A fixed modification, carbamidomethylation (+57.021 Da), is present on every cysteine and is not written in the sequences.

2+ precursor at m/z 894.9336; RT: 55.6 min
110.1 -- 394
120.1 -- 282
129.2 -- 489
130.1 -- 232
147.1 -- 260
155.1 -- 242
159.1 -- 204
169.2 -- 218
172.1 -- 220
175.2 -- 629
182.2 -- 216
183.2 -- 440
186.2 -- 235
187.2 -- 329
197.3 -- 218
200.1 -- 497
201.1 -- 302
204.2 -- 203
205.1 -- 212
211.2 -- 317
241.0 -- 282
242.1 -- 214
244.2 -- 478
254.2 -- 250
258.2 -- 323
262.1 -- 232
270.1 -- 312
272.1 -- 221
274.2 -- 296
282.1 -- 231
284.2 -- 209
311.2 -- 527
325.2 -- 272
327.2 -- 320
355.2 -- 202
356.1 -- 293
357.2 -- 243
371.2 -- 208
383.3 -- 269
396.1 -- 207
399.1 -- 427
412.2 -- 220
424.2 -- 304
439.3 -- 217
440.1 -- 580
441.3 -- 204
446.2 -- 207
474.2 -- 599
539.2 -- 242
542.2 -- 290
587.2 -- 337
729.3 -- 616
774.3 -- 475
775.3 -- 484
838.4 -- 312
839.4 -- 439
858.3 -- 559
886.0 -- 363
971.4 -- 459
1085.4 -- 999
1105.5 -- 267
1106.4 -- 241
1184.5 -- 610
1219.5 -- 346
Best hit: FGEGTIVNLEGSGEHSR
How sure: 0.99
Modifications: none; Elemental formula: C75H117N23O28; Calculated monoisotopic mass: 1787.8438 Da; Mass error: +4.9 ppm; Matched intensity: 27%; Bond coverage: 9 of 16; Measured neutral mass: 1787.853 Da
Identified fragments:
* 110.1 = imm(H)
* 175.2 = y1
* 205.1 = b2
* 262.1 = y2
* 399.1 = y3
* 587.2 = b6-H2O
* 729.3 = y7
* 858.3 = y8
* 886.0 = p-H2O^2
* 971.4 = y9
* 1085.4 = y10
* 1184.5 = y11

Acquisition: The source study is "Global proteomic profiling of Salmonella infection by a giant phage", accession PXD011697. Organism(s): Salmonella phage SPN3US. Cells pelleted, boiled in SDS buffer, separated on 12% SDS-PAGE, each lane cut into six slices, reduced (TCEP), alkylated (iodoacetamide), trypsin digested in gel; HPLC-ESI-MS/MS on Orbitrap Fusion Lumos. Sample details: material: cells; medium: M9CA medium with glucose. Proteins were subjected to digestion with trypsin. Recorded on Orbitrap Fusion Lumos. Fragment m/z values are accurate only to about 0.5.